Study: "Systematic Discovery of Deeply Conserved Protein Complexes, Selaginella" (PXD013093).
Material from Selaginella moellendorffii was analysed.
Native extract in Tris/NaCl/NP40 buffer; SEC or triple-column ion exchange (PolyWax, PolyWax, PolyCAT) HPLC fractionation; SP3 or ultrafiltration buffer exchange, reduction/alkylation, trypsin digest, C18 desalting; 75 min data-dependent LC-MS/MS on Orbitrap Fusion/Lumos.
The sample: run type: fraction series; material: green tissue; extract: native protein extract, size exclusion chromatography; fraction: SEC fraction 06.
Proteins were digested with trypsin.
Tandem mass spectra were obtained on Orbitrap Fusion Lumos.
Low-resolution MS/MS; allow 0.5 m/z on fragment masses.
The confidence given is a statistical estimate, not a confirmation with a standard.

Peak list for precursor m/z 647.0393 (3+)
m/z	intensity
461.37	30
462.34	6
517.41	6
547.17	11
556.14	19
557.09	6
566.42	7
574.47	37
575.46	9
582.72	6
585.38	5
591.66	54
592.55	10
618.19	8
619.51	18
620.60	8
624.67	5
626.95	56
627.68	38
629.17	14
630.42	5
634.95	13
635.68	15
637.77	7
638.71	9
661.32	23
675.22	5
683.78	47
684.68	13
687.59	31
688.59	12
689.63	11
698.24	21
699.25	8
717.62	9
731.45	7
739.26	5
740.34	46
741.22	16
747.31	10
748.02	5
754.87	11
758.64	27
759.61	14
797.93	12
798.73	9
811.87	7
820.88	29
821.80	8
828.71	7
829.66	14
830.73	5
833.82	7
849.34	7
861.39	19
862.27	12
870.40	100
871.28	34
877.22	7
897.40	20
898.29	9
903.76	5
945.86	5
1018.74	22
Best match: SIVYRPPPSLAAILDAQK
Posterior probability: 0.99
Molecular formula: C89H147N23O25 | Calculated mass: 1938.0938 Da | Error: +1.1 ppm | Bonds covered: 11 of 17 | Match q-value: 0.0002
Explained peaks: 870.40 is y16²⁺ | 626.95 is b12²⁺ | 591.66 is b11²⁺ | 683.78 is b13²⁺ | 740.34 is b14²⁺ | 574.47 is y5 | 687.59 is y6 | 461.37 is y4 | 820.88 is y15²⁺ | 758.64 is y7 | 661.32 is y13²⁺ | 897.40 is b17²⁺ | 556.14 is b10²⁺ | 619.51 is b5 | 759.61 is y7 isotope | 829.66 is y8 | 797.93 is b15²⁺ | 688.59 is y6 isotope | 575.46 is y5 isotope | 618.19 is b12-H2O²⁺ or y17³⁺ | 620.60 is b5 isotope | 462.34 is y4 isotope | 830.73 is y8 isotope | 739.26 is y14²⁺